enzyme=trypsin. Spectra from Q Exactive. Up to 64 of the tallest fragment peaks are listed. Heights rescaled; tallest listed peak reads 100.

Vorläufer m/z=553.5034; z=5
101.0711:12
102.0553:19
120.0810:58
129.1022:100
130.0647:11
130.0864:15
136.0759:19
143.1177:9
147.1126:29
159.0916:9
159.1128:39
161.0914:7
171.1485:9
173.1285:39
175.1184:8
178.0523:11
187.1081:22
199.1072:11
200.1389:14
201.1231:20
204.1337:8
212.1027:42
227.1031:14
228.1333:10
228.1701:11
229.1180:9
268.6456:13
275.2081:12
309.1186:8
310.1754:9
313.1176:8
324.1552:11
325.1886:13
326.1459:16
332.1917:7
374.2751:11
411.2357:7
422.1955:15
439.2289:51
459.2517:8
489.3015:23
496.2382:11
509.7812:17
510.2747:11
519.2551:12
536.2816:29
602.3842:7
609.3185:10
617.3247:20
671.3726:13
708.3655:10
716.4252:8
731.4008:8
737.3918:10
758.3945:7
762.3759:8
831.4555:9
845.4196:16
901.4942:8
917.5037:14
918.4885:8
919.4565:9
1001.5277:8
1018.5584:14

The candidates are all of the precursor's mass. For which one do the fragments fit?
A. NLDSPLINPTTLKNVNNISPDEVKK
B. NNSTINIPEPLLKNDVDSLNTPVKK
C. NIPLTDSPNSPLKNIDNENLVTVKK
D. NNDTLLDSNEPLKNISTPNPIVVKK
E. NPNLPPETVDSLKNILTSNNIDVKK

NPNLPPETVDSLKNILTSNNIDVKK (E).

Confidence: firm
Labelled peaks:
m/z 102.0553: immonium E
m/z 129.1022: y1-H2O
m/z 130.0864: y1-NH3
m/z 147.1126: y1
m/z 212.1027: b2
m/z 275.2081: y2
m/z 309.1186: b3-NH3
m/z 324.1552: internal PPE
m/z 325.1886: internal PNL
m/z 326.1459: b3
m/z 374.2751: y3
m/z 411.2357: a4
m/z 439.2289: b4
m/z 459.2517: y8 2+
m/z 489.3015: y4
m/z 509.7812: y9 2+
m/z 519.2551: b5-NH3
m/z 536.2816: b5
m/z 602.3842: y5
m/z 671.3726: y12-NH3 2+
m/z 716.4252: y6
m/z 762.3759: b7
m/z 845.4196: b8-H2O
m/z 901.4942: y16 2+
m/z 917.5037: y8
m/z 1001.5277: y9-NH3
m/z 1018.5584: y9